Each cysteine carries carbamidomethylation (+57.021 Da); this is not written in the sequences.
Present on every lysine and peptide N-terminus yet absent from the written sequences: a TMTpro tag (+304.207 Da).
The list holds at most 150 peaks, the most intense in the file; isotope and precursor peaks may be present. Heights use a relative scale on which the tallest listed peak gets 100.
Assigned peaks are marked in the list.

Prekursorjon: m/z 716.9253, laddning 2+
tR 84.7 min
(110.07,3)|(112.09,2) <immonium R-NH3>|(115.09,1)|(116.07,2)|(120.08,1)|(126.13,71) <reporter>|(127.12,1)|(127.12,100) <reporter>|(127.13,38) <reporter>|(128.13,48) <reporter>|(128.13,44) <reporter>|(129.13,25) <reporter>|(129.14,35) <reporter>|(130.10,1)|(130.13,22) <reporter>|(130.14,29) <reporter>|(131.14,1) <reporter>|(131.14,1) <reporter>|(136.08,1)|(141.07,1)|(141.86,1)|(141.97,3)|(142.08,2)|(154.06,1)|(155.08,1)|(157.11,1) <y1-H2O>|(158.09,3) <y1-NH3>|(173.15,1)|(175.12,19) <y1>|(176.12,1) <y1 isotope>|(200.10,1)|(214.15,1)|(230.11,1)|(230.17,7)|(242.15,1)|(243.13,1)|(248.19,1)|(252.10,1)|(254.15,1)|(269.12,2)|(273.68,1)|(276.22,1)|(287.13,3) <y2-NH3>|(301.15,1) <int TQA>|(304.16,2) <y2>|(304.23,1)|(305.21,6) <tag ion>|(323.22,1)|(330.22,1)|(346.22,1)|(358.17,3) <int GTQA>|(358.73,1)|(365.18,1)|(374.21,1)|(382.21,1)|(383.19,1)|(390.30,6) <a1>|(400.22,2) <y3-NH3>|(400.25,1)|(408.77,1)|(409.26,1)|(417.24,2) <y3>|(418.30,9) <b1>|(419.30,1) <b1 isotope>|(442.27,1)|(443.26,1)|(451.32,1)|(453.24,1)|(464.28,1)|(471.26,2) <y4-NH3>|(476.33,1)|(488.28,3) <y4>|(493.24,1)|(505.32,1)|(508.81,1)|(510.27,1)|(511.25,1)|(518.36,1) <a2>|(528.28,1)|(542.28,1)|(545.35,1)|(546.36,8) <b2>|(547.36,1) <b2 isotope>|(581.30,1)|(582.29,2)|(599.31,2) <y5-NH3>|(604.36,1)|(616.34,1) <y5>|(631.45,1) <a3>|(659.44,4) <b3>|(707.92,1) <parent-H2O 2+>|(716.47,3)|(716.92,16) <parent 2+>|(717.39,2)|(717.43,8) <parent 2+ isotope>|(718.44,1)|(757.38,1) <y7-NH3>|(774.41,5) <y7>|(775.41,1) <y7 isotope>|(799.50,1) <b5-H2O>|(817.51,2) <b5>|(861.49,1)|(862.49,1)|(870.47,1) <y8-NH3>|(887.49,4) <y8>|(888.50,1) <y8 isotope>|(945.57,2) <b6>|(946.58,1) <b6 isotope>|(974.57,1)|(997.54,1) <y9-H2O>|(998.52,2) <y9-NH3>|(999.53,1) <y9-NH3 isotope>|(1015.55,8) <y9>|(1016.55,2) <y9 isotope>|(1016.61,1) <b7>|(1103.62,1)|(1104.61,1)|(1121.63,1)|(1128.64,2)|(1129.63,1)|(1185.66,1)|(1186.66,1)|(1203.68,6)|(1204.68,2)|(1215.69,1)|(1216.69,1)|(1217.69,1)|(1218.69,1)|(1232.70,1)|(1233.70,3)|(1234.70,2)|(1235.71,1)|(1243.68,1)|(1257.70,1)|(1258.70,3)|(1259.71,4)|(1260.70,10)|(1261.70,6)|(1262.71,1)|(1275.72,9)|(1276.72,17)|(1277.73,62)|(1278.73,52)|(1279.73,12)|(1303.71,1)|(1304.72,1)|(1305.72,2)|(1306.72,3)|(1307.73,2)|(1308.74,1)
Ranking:
1) IQIGTQAIER (0.99)
Monoisotopic mass: 1431.8370 Da
Backbone bonds with an ion: 8 of 9
Species: Homo sapiens
Observed mass: 1431.836 Da
Order taken from the database: G4-T5

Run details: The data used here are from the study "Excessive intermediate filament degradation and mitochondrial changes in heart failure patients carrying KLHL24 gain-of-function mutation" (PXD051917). The sample originates from Homo sapiens. The protease here was trypsin. Setup: Orbitrap Exploris 480, HCD.